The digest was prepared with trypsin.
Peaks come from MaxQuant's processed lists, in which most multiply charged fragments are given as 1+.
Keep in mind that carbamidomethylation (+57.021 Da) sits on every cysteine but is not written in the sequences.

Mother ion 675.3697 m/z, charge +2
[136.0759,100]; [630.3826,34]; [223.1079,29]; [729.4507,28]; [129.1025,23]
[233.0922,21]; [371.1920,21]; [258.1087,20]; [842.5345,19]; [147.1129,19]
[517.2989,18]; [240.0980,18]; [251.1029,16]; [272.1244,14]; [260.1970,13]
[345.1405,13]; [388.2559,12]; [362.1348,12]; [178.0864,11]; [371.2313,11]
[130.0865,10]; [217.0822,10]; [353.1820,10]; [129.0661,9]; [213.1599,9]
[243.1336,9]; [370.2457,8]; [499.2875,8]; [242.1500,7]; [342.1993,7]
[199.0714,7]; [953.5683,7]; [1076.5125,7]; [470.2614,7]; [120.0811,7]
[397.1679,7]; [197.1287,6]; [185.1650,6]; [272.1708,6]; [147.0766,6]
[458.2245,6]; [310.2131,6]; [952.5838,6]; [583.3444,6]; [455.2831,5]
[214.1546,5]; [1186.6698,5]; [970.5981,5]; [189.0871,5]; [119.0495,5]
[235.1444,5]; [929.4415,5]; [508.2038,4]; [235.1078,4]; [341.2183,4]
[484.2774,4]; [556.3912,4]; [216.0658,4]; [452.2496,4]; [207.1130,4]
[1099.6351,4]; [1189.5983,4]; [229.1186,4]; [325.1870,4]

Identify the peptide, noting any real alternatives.
YSEQLVLEQLK (confidence 99%)

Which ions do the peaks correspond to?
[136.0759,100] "immonium Y"; [630.3826,34] "y5"; [223.1079,29] "a2"; [729.4507,28] "y6"; [129.1025,23] "y1-H2O"
[233.0922,21] "b2-H2O"; [371.1920,21] "internal EQL"; [258.1087,20] "internal EQ"; [842.5345,19] "y7"; [147.1129,19] "y1"
[517.2989,18] "y4"; [240.0980,18] "internal EQ-H2O"; [251.1029,16] "b2"; [272.1244,14] "?"; [260.1970,13] "y2"
[345.1405,13] "internal SEQ"; [388.2559,12] "y3"; [362.1348,12] "b3-H2O"; [178.0864,11] "?"; [371.2313,11] "y3-NH3"
[130.0865,10] "y1-NH3"; [217.0822,10] "internal SE"; [353.1820,10] "internal EQL-H2O"; [129.0661,9] "?"; [213.1599,9] "internal LV"
[243.1336,9] "internal LE"; [370.2457,8] "y3-H2O"; [499.2875,8] "y4-H2O"; [242.1500,7] "internal QL"; [342.1993,7] "?"
[199.0714,7] "internal SE-H2O"; [953.5683,7] "y8-NH3"; [1076.5125,7] "?"; [470.2614,7] "internal EQLV"; [120.0811,7] "?"
[397.1679,7] "?"; [197.1287,6] "?"; [185.1650,6] "internal LV-CO"; [272.1708,6] "?"; [147.0766,6] "?"
[458.2245,6] "internal SEQL"; [310.2131,6] "?"; [952.5838,6] "y8-H2O"; [583.3444,6] "?"; [455.2831,5] "internal LVLE"
[214.1546,5] "internal QL-CO"; [1186.6698,5] "y10"; [970.5981,5] "y8"; [189.0871,5] "internal SE-CO"; [119.0495,5] "?"
[235.1444,5] "?"; [929.4415,5] "?"; [508.2038,4] "b4"; [235.1078,4] "?"; [341.2183,4] "internal QLV"
[484.2774,4] "internal LEQL"; [556.3912,4] "?"; [216.0658,4] "?"; [452.2496,4] "?"; [207.1130,4] "?"
[1099.6351,4] "y9"; [1189.5983,4] "?"; [229.1186,4] "?"; [325.1870,4] "?"

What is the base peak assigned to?
The annotation at m/z 136.0759 is immonium Y, which stands for the immonium ion of tyrosine.